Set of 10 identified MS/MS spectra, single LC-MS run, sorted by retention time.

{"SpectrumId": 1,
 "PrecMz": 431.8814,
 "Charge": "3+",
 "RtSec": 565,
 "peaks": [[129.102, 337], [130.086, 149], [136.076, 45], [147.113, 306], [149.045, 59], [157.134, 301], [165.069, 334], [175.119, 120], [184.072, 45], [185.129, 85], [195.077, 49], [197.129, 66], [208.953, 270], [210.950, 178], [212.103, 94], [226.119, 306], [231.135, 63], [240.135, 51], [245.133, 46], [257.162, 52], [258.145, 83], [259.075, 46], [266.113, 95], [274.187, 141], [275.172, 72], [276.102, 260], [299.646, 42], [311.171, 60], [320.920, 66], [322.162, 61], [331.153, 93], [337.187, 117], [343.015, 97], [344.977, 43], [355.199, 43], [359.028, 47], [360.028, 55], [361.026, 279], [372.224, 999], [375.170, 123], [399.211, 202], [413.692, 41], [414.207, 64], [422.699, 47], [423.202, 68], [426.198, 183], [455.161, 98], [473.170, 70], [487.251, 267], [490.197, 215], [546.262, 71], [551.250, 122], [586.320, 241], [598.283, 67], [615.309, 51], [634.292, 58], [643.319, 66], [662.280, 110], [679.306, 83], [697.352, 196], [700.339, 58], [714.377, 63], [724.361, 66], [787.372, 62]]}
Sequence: QLQHSGPDQQR
Match probability: 0.90
Modifications: none | Calculated mass: 1292.6222 Da | Explained intensity: 8% | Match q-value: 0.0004 | Taxon: Homo sapiens
Ions assigned:
- 175.119: y1
- 546.262: y4
- 643.319: y5
- 322.162: y5²⁺
- 700.339: y6
- 787.372: y7
- 414.207: y3-NH3
- 245.133: b4-H2O²⁺
- 634.292: b6-NH3
- 423.202: b8-H2O²⁺
Likely also present: M[+15.9949]QVDPQK (2+, m/z 431.21): y1 147.113, y2 275.172, b2 276.102, y3 372.224, b3 375.170, y4 487.251, b4 490.197, y5 586.320, y6 714.377

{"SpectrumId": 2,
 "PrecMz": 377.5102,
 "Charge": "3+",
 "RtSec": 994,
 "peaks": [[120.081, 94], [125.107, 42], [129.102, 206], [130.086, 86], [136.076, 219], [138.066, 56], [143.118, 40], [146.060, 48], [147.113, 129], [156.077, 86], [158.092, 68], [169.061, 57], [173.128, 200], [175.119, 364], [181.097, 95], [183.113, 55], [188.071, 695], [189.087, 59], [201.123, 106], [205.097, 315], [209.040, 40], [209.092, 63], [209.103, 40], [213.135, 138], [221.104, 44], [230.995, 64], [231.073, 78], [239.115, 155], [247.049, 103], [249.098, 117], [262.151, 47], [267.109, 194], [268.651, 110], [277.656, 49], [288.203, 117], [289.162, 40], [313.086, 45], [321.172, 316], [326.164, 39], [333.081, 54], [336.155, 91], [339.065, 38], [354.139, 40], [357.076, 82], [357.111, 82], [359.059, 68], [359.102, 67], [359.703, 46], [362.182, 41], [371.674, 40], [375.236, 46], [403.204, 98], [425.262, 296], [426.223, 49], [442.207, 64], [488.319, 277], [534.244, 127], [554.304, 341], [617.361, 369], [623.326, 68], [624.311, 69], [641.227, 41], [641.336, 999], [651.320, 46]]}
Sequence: QPYAHMNGGR
Match probability: 0.90
Modifications: none | Calculated mass: 1129.5087 Da | Explained intensity: 14% | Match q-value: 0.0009 | Taxon: Homo sapiens
Ions assigned:
- 175.119: y1
- 289.162: y3
- 403.204: y4
- 534.244: y5
- 336.155: y6²⁺
- 371.674: y7²⁺
- 158.092: y1-NH3
- 209.092: b2-NH3
- 442.207: b4-H2O
- 136.076: imm(Y)

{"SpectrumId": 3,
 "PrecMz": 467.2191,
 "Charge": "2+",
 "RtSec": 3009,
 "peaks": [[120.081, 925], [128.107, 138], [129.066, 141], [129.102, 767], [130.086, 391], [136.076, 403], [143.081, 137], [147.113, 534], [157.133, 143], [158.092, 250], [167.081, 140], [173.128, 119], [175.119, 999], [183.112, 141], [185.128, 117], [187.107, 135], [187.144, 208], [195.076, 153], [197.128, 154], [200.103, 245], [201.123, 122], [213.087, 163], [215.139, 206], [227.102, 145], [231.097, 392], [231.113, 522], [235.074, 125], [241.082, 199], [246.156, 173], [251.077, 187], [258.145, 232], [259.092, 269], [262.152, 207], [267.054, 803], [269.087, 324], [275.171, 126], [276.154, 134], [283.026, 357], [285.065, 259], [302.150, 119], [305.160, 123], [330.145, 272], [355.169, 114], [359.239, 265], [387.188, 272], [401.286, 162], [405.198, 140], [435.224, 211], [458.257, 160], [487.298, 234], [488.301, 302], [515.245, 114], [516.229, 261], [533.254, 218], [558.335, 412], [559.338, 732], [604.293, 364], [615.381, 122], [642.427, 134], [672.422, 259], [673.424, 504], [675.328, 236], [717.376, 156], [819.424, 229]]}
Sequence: [-17.0265]-QFAAQEEK
Match probability: 0.99
Modifications: cyclisation to pyroglutamate on the N-terminus | Calculated mass: 932.4240 Da | Explained intensity: 32% | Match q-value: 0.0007 | Taxon: Homo sapiens
Ions assigned:
- 147.113: y1
- 276.154: y2
- 405.198: y3
- 533.254: y4
- 604.293: y5
- 675.328: y6
- 330.145: b3
- 129.102: y1-H2O
- 130.086: y1-NH3
- 258.145: y2-H2O
- 387.188: y3-H2O
- 515.245: y4-H2O
- 516.229: y4-NH3
- 231.113: a2
- 302.150: a3
- 120.081: imm(F)

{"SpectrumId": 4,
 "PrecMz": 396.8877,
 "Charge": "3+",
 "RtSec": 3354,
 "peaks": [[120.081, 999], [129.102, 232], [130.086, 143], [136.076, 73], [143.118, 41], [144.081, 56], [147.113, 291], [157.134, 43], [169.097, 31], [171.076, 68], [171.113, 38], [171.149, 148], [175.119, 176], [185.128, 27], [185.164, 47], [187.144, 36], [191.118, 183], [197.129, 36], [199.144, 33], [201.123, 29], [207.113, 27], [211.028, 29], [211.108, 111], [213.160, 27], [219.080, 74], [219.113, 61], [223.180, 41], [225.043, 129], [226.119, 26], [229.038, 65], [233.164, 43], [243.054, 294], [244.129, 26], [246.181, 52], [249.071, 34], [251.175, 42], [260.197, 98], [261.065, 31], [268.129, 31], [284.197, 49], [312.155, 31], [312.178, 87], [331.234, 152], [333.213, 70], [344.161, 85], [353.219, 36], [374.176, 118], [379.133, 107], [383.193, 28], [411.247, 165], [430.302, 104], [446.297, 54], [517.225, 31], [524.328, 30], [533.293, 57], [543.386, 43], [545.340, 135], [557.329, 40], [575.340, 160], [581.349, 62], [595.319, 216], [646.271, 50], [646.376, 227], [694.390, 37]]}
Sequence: DKDTGELVALK
Match probability: 0.99
Modifications: none | Calculated mass: 1187.6398 Da | Explained intensity: 21% | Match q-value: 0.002 | Taxon: Homo sapiens
Ions assigned:
- 147.113: y1
- 260.197: y2
- 331.234: y3
- 430.302: y4
- 543.386: y5
- 244.129: b2
- 517.225: b5
- 646.271: b6
- 129.102: y1-H2O
- 130.086: y1-NH3
- 226.119: b2-H2O
- 171.076: b3-H2O²⁺

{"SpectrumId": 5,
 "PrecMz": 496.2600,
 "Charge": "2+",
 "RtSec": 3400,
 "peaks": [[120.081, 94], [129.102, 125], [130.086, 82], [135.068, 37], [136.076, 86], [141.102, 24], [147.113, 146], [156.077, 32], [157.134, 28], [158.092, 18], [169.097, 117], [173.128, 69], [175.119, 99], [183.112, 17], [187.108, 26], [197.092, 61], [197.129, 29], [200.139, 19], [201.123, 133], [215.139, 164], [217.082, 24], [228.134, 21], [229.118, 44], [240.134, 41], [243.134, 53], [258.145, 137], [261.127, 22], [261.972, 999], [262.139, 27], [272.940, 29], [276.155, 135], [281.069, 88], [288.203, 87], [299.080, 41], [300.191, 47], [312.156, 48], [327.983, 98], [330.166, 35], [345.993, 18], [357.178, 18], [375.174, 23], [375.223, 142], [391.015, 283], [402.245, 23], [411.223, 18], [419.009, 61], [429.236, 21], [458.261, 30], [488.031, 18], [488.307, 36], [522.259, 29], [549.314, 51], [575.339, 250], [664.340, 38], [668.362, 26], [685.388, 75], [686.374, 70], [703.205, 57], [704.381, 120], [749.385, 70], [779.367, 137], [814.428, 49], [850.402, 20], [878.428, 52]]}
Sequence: LENLM[+15.9949]LDK
Match probability: 0.99
Modifications: oxidation on M5 | Calculated mass: 990.5056 Da | Explained intensity: 21% | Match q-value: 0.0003
Ions assigned:
- 147.113: y1
- 262.139: y2
- 375.223: y3
- 522.259: y4
- 749.385: y6
- 878.428: y7
- 243.134: b2
- 357.178: b3
- 129.102: y1-H2O
- 130.086: y1-NH3
- 458.261: y4-CH4SO
- 685.388: y6-CH4SO
- 814.428: y7-CH4SO
- 215.139: a2

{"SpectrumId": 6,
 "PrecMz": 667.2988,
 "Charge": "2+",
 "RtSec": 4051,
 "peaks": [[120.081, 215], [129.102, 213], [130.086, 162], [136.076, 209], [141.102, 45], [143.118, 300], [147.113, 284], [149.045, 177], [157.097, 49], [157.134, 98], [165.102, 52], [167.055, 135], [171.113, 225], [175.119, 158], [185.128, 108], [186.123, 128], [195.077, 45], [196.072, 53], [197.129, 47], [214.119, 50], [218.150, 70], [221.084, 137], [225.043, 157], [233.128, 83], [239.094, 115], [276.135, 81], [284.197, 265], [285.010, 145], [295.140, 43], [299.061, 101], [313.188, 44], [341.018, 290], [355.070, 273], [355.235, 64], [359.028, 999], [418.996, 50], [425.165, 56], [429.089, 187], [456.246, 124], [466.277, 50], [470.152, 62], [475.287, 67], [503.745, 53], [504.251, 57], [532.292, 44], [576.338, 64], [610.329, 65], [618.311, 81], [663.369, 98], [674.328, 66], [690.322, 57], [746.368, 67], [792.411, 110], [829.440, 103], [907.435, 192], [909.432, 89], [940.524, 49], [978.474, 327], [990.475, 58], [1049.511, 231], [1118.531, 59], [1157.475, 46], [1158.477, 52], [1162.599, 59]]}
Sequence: [-17.0265]-QTDPYQEDNLK
Match probability: 0.90
Modifications: cyclisation to pyroglutamate on the N-terminus | Calculated mass: 1332.5834 Da | Explained intensity: 16% | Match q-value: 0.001 | Taxon: Homo sapiens
Ions assigned:
- 147.113: y1
- 618.311: y5
- 746.368: y6
- 909.432: y7
- 503.745: y8²⁺
- 425.165: b4
- 129.102: y1-H2O
- 130.086: y1-NH3
- 195.077: b2-H2O
- 136.076: imm(Y)
- 504.251: y8²⁺ iso1
Likely also present: GILAADESTGSIAK (2+, m/z 666.85): b2 171.113, y2 218.150, b3 284.197, b4 355.235, y5 475.287, y6 576.338, y7 663.369, y8 792.411, y9 907.435, y10 978.474, y11 1049.511, y12 1162.599

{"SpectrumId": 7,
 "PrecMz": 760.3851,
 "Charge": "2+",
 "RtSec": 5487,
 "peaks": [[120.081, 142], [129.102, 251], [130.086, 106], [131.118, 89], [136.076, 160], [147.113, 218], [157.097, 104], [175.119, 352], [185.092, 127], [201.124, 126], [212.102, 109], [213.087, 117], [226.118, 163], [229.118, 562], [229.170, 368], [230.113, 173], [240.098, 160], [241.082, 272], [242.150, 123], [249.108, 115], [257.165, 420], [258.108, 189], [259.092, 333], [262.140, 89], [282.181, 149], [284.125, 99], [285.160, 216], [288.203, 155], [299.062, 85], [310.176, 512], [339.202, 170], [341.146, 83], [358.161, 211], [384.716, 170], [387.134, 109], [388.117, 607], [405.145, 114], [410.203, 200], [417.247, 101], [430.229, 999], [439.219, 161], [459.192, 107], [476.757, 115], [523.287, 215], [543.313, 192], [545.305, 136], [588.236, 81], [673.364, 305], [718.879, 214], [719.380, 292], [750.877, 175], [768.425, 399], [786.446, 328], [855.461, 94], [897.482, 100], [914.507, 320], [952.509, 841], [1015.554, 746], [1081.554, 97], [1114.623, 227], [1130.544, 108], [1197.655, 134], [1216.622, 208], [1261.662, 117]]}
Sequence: [-17.0265]-QVVEEPSPQLPADK
Match probability: 0.99
Modifications: cyclisation to pyroglutamate on the N-terminus | Calculated mass: 1518.7566 Da | Explained intensity: 36% | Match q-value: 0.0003 | Taxon: Homo sapiens
Ions assigned:
- 147.113: y1
- 262.140: y2
- 430.229: y4
- 543.313: y5
- 768.425: y7
- 384.716: y7²⁺
- 855.461: y8
- 952.509: y9
- 476.757: y9²⁺
- 1081.554: y10
- 310.176: b3
- 439.219: b4
- 129.102: y1-H2O
- 130.086: y1-NH3
- 282.181: a3
- 284.125: internal PAD
- 339.202: internal PQL
- 358.161: internal VEE
- 410.203: internal PSPQ
- 523.287: internal PSPQL
Likely also present: QEM[+15.9949]VTQLQQELR (2+, m/z 759.88): y1 175.119, b2 258.108, y2 288.203, b3 405.145, y3 417.247, y4 545.305, y5 673.364, y6 786.446, y7 914.507, y8 1015.554, y9 1114.623, y10 1261.662

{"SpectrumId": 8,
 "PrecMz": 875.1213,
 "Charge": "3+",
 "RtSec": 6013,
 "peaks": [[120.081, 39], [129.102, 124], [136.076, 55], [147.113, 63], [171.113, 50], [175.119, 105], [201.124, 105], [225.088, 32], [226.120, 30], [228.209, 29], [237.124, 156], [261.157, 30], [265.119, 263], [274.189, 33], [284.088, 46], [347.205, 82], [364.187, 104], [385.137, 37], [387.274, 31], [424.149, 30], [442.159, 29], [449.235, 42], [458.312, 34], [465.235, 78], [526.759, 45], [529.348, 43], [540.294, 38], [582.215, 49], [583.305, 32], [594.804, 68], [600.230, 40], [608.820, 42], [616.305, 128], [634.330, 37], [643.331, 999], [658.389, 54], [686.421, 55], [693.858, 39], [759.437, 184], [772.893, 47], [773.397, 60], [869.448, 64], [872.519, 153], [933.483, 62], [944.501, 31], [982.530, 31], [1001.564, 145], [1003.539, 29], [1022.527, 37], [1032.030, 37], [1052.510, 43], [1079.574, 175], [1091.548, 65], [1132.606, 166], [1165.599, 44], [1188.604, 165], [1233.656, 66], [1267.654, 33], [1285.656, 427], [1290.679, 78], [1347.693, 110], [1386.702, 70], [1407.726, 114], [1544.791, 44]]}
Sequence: NPETRPSAAQLLEHPFVSSITSNK
Match probability: 0.90
Modifications: none | Calculated mass: 2622.3402 Da | Explained intensity: 20% | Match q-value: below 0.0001 | Taxon: Homo sapiens
Ions assigned:
- 147.113: y1
- 261.157: y2
- 449.235: y4
- 982.530: y9
- 1079.574: y10
- 540.294: y10²⁺
- 608.820: y11²⁺
- 1052.510: b10
- 526.759: b10²⁺
- 1165.599: b11
- 583.305: b11²⁺
- 1407.726: b13
- 1544.791: b14
- 772.893: b14²⁺
- 944.501: b17²⁺
- 129.102: y1-H2O
- 1022.527: b19-H2O²⁺
- 869.448: precursor-NH3³⁺
- 120.081: imm(F)
- 773.397: b14²⁺ iso1
Likely also present: TYVTPPGTGFLPGDTAR (2+, m/z 875.44): y1 175.119, b2 265.119, y3 347.205, b3 364.187, b4 465.235, y6 616.305, y9 933.483, y11 1091.548, y12 1188.604, y13 1285.656, y14 1386.702

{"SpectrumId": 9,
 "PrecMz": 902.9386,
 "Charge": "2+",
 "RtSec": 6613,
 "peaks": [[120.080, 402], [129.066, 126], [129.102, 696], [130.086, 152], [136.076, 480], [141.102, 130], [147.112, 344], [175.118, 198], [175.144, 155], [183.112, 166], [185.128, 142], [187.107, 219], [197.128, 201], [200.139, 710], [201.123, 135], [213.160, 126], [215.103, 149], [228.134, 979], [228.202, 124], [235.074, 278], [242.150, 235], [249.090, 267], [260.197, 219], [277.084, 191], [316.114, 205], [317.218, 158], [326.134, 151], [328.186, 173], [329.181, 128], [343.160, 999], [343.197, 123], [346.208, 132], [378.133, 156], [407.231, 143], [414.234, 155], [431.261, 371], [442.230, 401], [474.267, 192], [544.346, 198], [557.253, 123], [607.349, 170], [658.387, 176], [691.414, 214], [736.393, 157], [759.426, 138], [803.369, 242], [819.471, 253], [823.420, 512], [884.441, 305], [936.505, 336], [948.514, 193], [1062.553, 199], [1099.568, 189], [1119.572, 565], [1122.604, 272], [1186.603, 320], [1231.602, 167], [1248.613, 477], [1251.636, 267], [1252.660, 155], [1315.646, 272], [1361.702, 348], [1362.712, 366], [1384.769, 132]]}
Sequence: AGITM[+15.9949]ESYLSESLM[+15.9949]LK
Match probability: 0.99
Modifications: oxidation on M5 and oxidation on M14 | Calculated mass: 1803.8634 Da | Explained intensity: 30% | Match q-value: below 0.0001 | Taxon: Homo sapiens
Ions assigned:
- 147.112: y1
- 260.197: y2
- 407.231: y3
- 607.349: y5
- 736.393: y6
- 823.420: y7
- 936.505: y8
- 1099.568: y9
- 1186.603: y10
- 1315.646: y11
- 129.066: b2
- 242.150: b3
- 343.197: b4
- 129.102: y1-H2O
- 130.086: y1-NH3
- 759.426: y7-CH4SO
- 1122.604: y10-CH4SO
- 378.133: internal TM[+15.9949]E
- 136.076: imm(Y)

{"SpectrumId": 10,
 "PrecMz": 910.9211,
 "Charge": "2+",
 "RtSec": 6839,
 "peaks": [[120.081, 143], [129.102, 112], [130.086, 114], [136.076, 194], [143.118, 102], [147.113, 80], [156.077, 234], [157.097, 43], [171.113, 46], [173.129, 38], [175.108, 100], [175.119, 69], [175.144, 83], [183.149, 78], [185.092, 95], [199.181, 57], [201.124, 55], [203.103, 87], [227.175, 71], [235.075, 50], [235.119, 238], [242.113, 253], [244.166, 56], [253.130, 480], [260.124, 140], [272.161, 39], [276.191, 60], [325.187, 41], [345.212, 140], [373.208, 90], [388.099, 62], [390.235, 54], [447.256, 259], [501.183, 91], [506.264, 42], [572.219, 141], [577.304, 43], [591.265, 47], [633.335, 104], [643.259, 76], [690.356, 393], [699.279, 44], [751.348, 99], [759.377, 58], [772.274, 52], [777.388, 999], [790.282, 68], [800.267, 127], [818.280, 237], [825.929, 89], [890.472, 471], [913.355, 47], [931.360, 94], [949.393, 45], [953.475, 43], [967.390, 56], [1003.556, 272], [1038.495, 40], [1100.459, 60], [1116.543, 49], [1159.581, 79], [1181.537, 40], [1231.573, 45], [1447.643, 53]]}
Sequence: LLM[+15.9949]SEDYFTQAMEVK
Match probability: 0.90
Modifications: oxidation on M3 | Calculated mass: 1819.8372 Da | Explained intensity: 13% | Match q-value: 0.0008 | Taxon: Homo sapiens
Ions assigned:
- 147.113: y1
- 506.264: y4
- 577.304: y5
- 953.475: y8
- 1116.543: y9
- 1231.573: y10
- 1447.643: y12
- 227.175: b2
- 129.102: y1-H2O
- 130.086: y1-NH3
- 199.181: a2
- 120.081: imm(F)
- 136.076: imm(Y)

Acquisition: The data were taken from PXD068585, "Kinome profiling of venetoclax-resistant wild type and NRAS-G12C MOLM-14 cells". This sample is of Homo sapiens origin. Recorded for this sample: strain: MOLM-14; material: cells; genotype: NRAS G12C; extract: multiplexed kinase inhibitor bead enrichment. Digestion protease: trypsin. For these measurements the instrument was Q Exactive HF and fragmentation was done by HCD.